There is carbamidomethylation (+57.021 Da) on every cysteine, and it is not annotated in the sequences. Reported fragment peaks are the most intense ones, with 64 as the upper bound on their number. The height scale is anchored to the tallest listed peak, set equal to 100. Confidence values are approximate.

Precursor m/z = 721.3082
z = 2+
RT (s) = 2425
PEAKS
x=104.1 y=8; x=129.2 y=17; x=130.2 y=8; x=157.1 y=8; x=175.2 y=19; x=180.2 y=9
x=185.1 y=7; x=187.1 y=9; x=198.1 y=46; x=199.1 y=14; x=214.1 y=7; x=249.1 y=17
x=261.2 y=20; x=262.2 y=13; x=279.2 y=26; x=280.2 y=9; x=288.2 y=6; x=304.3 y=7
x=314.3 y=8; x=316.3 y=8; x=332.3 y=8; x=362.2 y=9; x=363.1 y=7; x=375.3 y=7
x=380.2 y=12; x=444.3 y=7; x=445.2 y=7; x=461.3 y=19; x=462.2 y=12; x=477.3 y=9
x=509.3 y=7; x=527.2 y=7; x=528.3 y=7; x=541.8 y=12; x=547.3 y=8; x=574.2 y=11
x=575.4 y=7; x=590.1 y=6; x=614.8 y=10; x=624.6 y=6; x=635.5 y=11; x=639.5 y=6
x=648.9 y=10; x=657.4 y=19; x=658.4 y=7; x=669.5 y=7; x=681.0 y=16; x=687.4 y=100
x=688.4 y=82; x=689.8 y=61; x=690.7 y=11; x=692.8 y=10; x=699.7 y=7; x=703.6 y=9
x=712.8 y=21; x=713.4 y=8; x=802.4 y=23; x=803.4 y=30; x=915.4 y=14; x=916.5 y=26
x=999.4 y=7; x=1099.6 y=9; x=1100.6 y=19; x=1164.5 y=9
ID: MM[+15.9949]TM[+15.9949]LDPTNAER, 55%; or M[+15.9949]MTM[+15.9949]LDPTNAER, 45%
Neutral mass: 1440.602 Da
Marked peaks for the first candidate: 157.1 -> y1-H2O, 175.2 -> y1, 261.2 -> b2-H2O, 279.2 -> b2, 304.3 -> y2, 362.2 -> b3-H2O, 375.3 -> y3, 380.2 -> b3, 509.3 -> b4-H2O, 527.2 -> b4, 669.5 -> y6-H2O, 687.4 -> y6, 802.4 -> y7, 915.4 -> y8

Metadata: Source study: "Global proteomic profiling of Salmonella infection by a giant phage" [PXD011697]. The sample: organism: Salmonella enterica serovar Typhimurium; material: cells; medium: M9CA medium with glucose. Protease used: trypsin. Mass spectrometer: Orbitrap Fusion Lumos. MS2 resolution: low (0.5 m/z tolerance).